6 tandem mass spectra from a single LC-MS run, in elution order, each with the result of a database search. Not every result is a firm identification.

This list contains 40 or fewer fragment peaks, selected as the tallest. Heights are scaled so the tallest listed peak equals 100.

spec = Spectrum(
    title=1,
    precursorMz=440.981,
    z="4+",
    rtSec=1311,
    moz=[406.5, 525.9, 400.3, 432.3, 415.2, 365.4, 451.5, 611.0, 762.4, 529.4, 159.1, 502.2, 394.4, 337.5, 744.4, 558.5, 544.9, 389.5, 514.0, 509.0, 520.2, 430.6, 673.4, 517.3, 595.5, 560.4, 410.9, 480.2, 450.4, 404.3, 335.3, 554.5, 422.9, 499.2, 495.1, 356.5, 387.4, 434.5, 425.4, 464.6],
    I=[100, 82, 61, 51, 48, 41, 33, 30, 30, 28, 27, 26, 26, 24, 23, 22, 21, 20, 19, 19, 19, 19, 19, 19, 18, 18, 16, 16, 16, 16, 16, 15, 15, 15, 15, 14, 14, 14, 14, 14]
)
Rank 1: SVAHGH[Carbamidomethyl]VDVELKGNNK
Certainty: 0.30
Alternatives: SVAH[Carbamidomethyl]GHVDVELKGNNK (confidence 0.25); [Carbamidomethyl]-SVAHGHVDVELKGNNK (confidence 0.10)
Localization is not certain.
Precursor neutral mass: 1759.895 Da
Fragment matches (top candidate):
432.3 y(4)
560.4 y(5) +K
673.4 y(6) +L
337.5 y(6)++
451.5 y(8)++ +VE
509.0 y(9)++ +D
558.5 y(10)++ +V
502.2 y(13)+++ +HGH[Carbamidomethyl]
525.9 y(14)+++ +A
430.6 b(8)++
480.2 b(9)++ +V
544.9 b(10)++ +E
415.2 y(4)-NH3
159.1 a(2)

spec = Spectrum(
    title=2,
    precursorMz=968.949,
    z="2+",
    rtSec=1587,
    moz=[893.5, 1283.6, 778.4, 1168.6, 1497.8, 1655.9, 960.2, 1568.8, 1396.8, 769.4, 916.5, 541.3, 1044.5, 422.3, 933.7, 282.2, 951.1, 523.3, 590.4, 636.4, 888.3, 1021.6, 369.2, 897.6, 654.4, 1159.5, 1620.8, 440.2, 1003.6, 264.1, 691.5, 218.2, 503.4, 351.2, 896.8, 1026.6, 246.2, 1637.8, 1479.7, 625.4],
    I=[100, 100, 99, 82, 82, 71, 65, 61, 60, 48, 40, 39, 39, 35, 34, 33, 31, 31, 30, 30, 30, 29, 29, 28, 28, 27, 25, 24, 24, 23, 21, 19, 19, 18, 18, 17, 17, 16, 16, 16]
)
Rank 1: GSHSATLDFQN[Deamidated]STSGEVAK
Certainty: 0.99
Molecular formula: C80H125N23O33 | Cleavages seen: 15 of 18 | Precursor neutral mass: 1935.883 Da
Fragment matches:
218.2 y(2) +AK
503.4 y(5) +GEV
590.4 y(6) +S
691.5 y(7) +T
778.4 y(8) +S
893.5 y(9) +N[Deamidated]
1021.6 y(10) +Q
1168.6 y(11) +F
1283.6 y(12) +D
1396.8 y(13) +L
1497.8 y(14) +T
1568.8 y(15) +A
1655.9 y(16) +S
896.8 y(17)++ +H
282.2 b(3) +GSH
369.2 b(4) +S
440.2 b(5) +A
541.3 b(6) +T
654.4 b(7) +L
769.4 b(8) +D
916.5 b(9) +F
1044.5 b(10) +Q
1159.5 b(11) +N[Deamidated]
1620.8 b(16)
1003.6 y(10)-H2O
1479.7 y(14)-H2O
1637.8 y(16)-H2O
264.1 b(3)-H2O
351.2 b(4)-H2O
422.3 b(5)-H2O
523.3 b(6)-H2O
636.4 b(7)-H2O
1026.6 b(10)-H2O
960.2 precursor-H2O++

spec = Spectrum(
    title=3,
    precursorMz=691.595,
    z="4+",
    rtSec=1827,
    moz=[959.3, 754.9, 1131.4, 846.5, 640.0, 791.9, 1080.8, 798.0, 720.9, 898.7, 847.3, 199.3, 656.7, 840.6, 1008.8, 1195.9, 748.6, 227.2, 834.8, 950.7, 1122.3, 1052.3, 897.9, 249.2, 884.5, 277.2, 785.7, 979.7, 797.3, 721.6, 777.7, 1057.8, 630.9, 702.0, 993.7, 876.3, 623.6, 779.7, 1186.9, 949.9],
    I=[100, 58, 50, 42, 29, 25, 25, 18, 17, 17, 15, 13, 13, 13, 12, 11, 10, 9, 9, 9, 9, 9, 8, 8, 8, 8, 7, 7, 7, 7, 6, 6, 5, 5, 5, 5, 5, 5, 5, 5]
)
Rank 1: no reliable match
Precursor neutral mass: 2762.351 Da

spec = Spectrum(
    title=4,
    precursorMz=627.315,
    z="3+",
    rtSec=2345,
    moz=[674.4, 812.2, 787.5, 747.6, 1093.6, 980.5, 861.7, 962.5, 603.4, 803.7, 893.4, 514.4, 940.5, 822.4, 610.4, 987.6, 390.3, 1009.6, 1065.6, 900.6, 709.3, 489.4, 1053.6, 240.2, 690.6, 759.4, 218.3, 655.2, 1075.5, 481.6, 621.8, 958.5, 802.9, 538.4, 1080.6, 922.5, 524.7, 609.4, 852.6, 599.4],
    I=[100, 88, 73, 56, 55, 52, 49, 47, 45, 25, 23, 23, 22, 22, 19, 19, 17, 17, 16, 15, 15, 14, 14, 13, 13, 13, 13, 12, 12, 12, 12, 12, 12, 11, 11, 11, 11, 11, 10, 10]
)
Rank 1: GTVENADLASLLANVGDAK + a sodium ion in place of a proton (+21.982 Da) (site open)
Certainty: 0.90
Precursor neutral mass: 1878.923 Da
Fragment matches:
218.3 y(2) +AK
390.3 y(4) +GD
489.4 y(5) +V
603.4 y(6) +N
674.4 y(7) +A
787.5 y(8) +L
900.6 y(9) +L
987.6 y(10) +S
655.2 y(13)++ +D[Cation:Na]LA
690.6 y(14)++ +A
747.6 y(15)++ +N
812.2 y(16)++ +E
861.7 y(17)++ +V
709.3 b(7)
822.4 b(8) +L
893.4 b(9) +A
980.5 b(10) +S
1093.6 b(11) +L
852.6 y(17)-H2O++
240.2 b(3)-H2O
962.5 b(10)-H2O
1075.5 b(11)-H2O
538.4 b(11)-H2O++
621.8 precursor-H2O+++

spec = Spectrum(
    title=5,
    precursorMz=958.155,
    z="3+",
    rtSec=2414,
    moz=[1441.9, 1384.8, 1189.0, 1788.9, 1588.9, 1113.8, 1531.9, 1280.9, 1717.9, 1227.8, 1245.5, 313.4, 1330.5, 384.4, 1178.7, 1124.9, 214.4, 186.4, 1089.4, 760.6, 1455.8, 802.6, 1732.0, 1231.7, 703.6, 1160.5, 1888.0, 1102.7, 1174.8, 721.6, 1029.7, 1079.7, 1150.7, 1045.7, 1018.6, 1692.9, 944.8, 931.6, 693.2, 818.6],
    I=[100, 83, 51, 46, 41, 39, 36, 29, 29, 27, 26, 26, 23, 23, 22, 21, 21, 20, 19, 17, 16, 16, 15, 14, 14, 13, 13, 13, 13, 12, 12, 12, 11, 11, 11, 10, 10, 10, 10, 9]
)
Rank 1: unassigned
Precursor neutral mass: 2871.443 Da

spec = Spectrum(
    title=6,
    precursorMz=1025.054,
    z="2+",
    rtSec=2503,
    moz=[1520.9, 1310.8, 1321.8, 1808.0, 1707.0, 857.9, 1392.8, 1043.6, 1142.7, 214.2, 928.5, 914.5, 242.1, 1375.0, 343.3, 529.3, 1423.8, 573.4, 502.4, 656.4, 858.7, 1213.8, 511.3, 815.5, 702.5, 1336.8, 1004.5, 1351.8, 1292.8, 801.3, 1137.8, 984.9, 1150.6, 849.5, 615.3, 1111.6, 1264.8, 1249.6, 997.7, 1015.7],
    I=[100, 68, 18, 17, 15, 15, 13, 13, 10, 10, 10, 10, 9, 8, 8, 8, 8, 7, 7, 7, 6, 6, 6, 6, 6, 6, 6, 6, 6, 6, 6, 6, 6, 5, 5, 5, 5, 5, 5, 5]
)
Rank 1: [Carbamidomethyl]-ALTGEPLPAVEVLEAAAGRQ
Certainty: 0.70
Precursor neutral mass: 2048.093 Da
Fragment matches:
502.4 y(5)
573.4 y(6) +A
702.5 y(7) +E
815.5 y(8) +L
914.5 y(9) +V
1043.6 y(10) +E
1142.7 y(11) +V
1213.8 y(12) +A
1310.8 y(13) +P
1423.8 y(14) +L
1520.9 y(15) +P
1707.0 y(17) +GE
1808.0 y(18) +T
242.1 b(2) +[Carbamidomethyl]-AL
343.3 b(3) +T
529.3 b(5) +GE
1292.8 y(13)-H2O
511.3 b(5)-H2O
214.2 a(2)

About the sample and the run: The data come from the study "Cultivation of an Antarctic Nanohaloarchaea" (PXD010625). The protein sample was treated with trypsin for digestion. Spectrometer: Orbitrap Fusion Lumos. Fragment m/z values are accurate only to about 0.5.